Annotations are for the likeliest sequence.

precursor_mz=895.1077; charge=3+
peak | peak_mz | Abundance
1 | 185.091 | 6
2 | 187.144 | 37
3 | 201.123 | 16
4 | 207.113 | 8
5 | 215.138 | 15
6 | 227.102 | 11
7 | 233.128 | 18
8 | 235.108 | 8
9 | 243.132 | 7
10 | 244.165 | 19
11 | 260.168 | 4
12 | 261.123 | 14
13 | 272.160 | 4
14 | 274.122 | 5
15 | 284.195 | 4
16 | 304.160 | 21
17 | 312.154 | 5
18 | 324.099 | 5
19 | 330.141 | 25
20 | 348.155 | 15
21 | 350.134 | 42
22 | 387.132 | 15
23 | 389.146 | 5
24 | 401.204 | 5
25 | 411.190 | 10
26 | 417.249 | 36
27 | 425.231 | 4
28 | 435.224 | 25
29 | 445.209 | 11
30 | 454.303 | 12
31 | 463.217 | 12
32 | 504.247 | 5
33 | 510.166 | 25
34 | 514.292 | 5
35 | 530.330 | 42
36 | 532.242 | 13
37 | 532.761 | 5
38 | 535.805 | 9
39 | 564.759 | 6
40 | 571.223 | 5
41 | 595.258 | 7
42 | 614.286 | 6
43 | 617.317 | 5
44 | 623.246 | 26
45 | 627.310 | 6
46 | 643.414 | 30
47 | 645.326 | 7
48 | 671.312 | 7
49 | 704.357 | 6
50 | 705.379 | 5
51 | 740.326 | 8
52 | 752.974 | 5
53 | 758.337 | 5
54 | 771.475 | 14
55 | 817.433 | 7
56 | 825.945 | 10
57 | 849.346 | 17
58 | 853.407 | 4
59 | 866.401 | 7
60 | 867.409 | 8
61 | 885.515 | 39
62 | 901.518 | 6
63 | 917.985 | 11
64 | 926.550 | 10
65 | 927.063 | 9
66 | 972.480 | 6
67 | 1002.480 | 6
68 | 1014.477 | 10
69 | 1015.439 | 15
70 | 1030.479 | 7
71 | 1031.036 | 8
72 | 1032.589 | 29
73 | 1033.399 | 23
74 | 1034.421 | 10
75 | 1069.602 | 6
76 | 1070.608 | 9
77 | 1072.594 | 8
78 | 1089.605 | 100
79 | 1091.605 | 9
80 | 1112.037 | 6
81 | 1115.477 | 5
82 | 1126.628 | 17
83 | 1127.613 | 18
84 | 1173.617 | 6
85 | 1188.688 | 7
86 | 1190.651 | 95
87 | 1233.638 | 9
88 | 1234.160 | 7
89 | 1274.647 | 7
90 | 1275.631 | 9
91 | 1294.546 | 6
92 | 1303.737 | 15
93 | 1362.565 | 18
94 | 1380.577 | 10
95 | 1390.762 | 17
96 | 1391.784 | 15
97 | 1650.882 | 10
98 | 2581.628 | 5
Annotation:
185.091  internal PS
187.144  internal IT-CO
201.123  internal SI
207.113  a2
215.138  internal IT
227.102  internal PE
233.128  internal PY-CO
235.108  b2
243.132  internal LE
261.123  internal PY
272.160  internal ITG
274.122  internal IC(+57.02)
304.160  y2
330.141  internal SPY-H2O
348.155  internal SPY
350.134  b3
387.132  internal C(+57.02)PE
389.146  internal DIC(+57.02)
411.190  internal PEPS
417.249  y3
435.224  a4
445.209  b4-H2O
463.217  b4
530.330  y4
532.242  internal PSPYS
595.258  a5
623.246  b5
643.414  y5
645.326  internal PSPYSI
671.312  internal PEPSPY
771.475  y6
817.433  y14-NH3++
825.945  y14++
849.346  b7
885.515  y7
917.985  y16++
1031.036  y18++
1032.589  y8
1089.605  y9
1173.617  y10-NH3
1190.651  y10
1303.737  y11
1362.565  b12-H2O
1380.577  b12
1390.762  y12
1391.784  y12 iso1
1650.882  y14
Peptide candidates:
1) YADIC(+57.02)PEPSPYSITGFNQILLER, probability 0.99
Modifications: carbamidomethylation on C5
Calculated mass: 2682.3000 Da
Precursor error: +0.5 ppm
Backbone bonds with an ion: 17 of 22
Source protein: Unconventional myosin-XIX (MYO19, Q96H55)
Taxon: Homo sapiens
Order not shown by the fragments: Y1-A2, P6-E7, P8-S9, P10-Y11, E22-R23

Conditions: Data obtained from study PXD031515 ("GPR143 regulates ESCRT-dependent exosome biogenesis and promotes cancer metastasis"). Sample from Homo sapiens. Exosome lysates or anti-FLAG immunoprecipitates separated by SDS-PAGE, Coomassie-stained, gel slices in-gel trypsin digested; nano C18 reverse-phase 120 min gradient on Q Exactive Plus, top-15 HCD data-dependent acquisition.